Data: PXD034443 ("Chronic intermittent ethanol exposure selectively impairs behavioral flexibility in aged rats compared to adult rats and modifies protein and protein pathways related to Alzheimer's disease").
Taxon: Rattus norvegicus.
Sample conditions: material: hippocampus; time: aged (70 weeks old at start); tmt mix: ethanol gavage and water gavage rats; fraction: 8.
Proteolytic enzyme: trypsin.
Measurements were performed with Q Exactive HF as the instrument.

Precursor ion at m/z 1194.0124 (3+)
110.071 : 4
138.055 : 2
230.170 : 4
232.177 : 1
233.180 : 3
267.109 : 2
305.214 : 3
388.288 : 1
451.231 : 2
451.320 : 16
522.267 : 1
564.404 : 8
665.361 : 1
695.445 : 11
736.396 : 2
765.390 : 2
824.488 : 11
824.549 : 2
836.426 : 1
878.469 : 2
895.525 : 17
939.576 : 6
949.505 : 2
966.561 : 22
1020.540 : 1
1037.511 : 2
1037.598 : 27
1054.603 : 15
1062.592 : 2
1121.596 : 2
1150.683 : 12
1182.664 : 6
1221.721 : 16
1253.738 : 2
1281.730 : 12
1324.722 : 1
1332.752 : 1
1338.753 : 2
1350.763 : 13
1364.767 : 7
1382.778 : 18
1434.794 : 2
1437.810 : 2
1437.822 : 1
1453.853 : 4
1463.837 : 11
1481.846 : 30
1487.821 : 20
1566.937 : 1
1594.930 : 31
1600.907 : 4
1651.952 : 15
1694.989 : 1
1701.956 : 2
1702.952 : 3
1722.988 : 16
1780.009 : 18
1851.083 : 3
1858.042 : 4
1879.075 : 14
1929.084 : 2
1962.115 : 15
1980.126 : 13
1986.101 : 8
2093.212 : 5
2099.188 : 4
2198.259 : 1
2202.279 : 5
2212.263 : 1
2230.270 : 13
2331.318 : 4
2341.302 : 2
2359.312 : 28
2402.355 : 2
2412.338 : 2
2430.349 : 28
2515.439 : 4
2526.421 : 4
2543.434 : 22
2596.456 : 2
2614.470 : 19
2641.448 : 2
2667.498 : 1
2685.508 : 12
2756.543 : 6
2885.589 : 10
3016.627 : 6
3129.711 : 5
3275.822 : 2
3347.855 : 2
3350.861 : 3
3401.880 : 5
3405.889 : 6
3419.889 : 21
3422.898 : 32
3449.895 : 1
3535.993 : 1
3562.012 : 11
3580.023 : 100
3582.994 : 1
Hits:
- [+304.2071]-SK[+304.2071]DDQVTVIGAGVTLHEALAAAEMLK[+304.2071], almost certain
Chemical formula: C139[13C]21H270N34[15N]6O48S | Mass error: -0.3 ppm | Explained intensity: 86% | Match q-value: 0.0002 | Protein: Transketolase (Tkt, P50137) | Precursor neutral mass: 3579.015 Da | Order not shown by the fragments: S1-K2
Annotation:
110.071: Imm-H
267.109: int(HE)
305.214: intact tag
451.231: int(LHEA)
451.320: y1
564.404: y2
695.445: y3
824.488: y4
824.549: b2
895.525: y5
939.576: b3
966.561: y6
1037.598: y7
1054.603: b4
1150.683: y8
1182.664: b5
1221.721: y9
1253.738: a6
1281.730: b6
1332.752: y10-H2O
1350.763: y10
1364.767: b7-H2O
1382.778: b7
1434.794: b23-NH3 2+
1453.853: a8
1463.837: b8-H2O
1481.846: b8
1487.821: y11
1566.937: a9
1594.930: b9
1600.907: y12
1651.952: b10
1694.989: a11
1701.956: y13
1702.952: y13 isotope
1722.988: b11
1780.009: b12
1851.083: a13
1858.042: y15
1879.075: b13
1929.084: y16
1962.115: b14-H2O
1980.126: b14
1986.101: y17
2093.212: b15
2099.188: y18
2198.259: y19
2202.279: a16
2212.263: b16-H2O
2230.270: b16
2331.318: a17
2341.302: b17-H2O
2359.312: b17
2402.355: a18
2412.338: b18-H2O
2430.349: b18
2515.439: a19
2526.421: y22
2543.434: b19
2596.456: b20-H2O
2614.470: b20
2641.448: y23
2667.498: b21-H2O
2685.508: b21
2756.543: b22
2885.589: b23
3016.627: b24
3129.711: b25
3580.023: parent